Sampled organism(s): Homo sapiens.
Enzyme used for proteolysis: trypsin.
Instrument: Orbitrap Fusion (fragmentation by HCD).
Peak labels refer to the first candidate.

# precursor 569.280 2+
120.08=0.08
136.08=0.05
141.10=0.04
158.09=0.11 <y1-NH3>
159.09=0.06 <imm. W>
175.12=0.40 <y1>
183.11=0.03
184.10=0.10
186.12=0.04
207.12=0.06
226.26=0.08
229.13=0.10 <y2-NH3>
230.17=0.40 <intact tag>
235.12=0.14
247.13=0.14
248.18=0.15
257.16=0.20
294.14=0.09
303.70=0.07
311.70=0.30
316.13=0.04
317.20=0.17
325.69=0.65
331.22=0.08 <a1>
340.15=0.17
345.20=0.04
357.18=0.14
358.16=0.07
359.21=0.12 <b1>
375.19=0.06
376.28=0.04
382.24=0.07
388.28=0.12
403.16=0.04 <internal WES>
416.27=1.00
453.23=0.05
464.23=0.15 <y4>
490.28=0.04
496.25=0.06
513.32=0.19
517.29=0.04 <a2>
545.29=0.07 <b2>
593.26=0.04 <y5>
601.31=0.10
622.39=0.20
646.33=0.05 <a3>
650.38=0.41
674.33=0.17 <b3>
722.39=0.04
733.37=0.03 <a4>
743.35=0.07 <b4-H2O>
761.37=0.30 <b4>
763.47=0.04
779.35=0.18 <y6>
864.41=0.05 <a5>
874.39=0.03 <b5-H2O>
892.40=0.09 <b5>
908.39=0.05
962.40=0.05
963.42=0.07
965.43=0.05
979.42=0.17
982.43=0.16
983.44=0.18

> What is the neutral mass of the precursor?
In daltons, 1136.545, from (m/z − 1.00728) × 2.

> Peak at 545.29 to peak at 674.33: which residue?
The gap is 129.04, which matches glutamate (E), residue mass 129.04.

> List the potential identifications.
1. (tmt)-EWESMAR: high, 99%

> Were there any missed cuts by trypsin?
No.

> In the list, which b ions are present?
b1, b2, b3, b4 and b5.

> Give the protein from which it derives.
RNA exonuclease 4 (REXO4, Q9GZR2), residues 400 to 406.

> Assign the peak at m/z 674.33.
m/z 674.33 is b3: the first 3 residues (EWE), charge 1+.